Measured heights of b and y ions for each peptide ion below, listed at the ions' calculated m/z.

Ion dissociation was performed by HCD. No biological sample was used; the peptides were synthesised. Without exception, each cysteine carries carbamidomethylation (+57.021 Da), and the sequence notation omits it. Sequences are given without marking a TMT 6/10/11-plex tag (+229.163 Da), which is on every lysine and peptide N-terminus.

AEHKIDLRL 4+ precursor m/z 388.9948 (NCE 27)
284.16 [10000] <b_3++>
288.20 [1740] <y_2>
301.21 [870] <b_1>
308.86 [6738] <b_4+++>
315.20 [217] <y_5++>
346.56 [870] <b_5+++>
375.24 [870] <y_7+++>
384.90 [3044] <b_6+++>
401.29 [5869] <y_3>
430.25 [7173] <b_2>
462.79 [3479] <b_4++>
493.83 [3696] <y_6++>
516.31 [3262] <y_4>
562.36 [217] <y_7++>
629.40 [2174] <y_5>

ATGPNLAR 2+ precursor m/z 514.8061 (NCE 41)
175.12 [7202] <y_1>
246.16 [700] <y_2>
301.21 [2400] <b_1>
402.26 [1899] <b_2>
459.28 [6401] <b_3>
570.34 [400] <y_5>
627.36 [1300] <y_6>
670.37 [10000] <b_5>
728.40 [2000] <y_7>
783.46 [2200] <b_6>

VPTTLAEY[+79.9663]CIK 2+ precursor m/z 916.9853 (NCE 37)
329.24 [10000] <b_1>
376.28 [4800] <y_1>
426.29 [200] <b_2>
489.36 [1500] <y_2>
527.34 [300] <b_3>
628.39 [700] <b_4>
649.39 [1300] <y_3>
741.47 [700] <b_5>
892.42 [1100] <y_4>
1021.46 [400] <y_5>
1092.50 [1500] <y_6>
1205.58 [300] <y_7>
1306.63 [500] <y_8>
1344.61 [200] <b_9>
1504.73 [1500] <y_10>

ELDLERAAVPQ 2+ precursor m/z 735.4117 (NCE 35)
147.08 [1000] <y_1>
244.13 [10000] <y_2>
343.20 [500] <y_3>
359.21 [2300] <b_1>
472.30 [800] <b_2>
493.28 [1300] <b_6++>
528.80 [800] <b_7++>
556.31 [200] <y_10++>
564.32 [3899] <b_8++>
587.32 [4500] <b_3>
613.85 [5000] <b_9++>
641.37 [1000] <y_6>
662.38 [1400] <b_10++>
700.41 [900] <b_4>
770.42 [400] <y_7>
829.45 [700] <b_5>
883.50 [3101] <y_8>
998.53 [800] <y_9>
1111.61 [1899] <y_10>
1127.63 [800] <b_8>
1226.69 [1801] <b_9>